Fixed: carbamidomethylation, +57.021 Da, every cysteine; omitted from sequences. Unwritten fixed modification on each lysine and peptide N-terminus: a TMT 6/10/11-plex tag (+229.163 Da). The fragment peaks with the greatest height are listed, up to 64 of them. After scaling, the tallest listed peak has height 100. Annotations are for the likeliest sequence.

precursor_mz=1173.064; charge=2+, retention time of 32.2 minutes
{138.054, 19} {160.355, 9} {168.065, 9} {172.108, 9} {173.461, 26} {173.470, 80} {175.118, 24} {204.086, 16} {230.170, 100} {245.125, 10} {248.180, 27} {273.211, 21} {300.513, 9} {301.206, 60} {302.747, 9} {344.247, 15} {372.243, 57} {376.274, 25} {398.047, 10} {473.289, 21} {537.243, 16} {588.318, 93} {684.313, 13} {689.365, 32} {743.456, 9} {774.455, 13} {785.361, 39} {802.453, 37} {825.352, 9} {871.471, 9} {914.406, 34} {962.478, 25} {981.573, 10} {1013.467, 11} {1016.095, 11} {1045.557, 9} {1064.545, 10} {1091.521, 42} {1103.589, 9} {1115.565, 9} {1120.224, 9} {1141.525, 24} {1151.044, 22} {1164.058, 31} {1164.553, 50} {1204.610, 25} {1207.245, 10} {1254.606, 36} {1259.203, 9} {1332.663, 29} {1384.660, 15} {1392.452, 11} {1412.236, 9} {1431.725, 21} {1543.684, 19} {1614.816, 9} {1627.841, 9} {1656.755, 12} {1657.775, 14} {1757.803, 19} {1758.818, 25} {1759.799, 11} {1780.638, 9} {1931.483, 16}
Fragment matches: 175.118 (y1); 230.170 (tag ion); 245.125 (y2-17); 273.211 (a1); 301.206 (b1); 344.247 (a2); 372.243 (b2); 473.289 (b3); 537.243 (y5); 588.318 (b4); 684.313 (y6); 689.365 (b5); 774.455 (a6); 785.361 (y7); 802.453 (b6); 914.406 (y8); 962.478 (b7); 1013.467 (y9); 1091.521 (b8); 1141.525 (y10); 1164.058 (prec-18(2+)); 1164.553 (prec-17(2+)); 1204.610 (b9); 1254.606 (y11); 1332.663 (b10); 1431.725 (b11); 1543.684 (y13); 1656.755 (y14); 1757.803 (y15); 1758.818 (y15 M+1)
Top hit: AATDTLCELQVETFGSMSR - 99%
Modified residues: only the fixed ones
Elemental formula: C95[13C]4H162N25[15N]O35S2
Calculated mass: 2344.1242 Da
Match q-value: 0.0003
From protein: 26S proteasome regulatory subunit rpn5-like protein (CTHT_0014020, G0S1L4)
Taxon: Chaetomium thermophilum
Order not fixed by the main ion series: G15-S18

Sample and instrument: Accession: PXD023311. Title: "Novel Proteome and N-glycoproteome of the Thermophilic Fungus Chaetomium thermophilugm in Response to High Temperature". The analysed material came from Thermochaetoides thermophila. Recorded for this sample: strain: CGMCC 3.17990; material: mycelium; medium: CCM medium; time: 3 days growth; temperature: 30, 50 and 55 °C mixed in one TMT set; fraction: 17. Proteolysis: trypsin. Fragment spectra were generated by HCD and measured on Q Exactive Plus.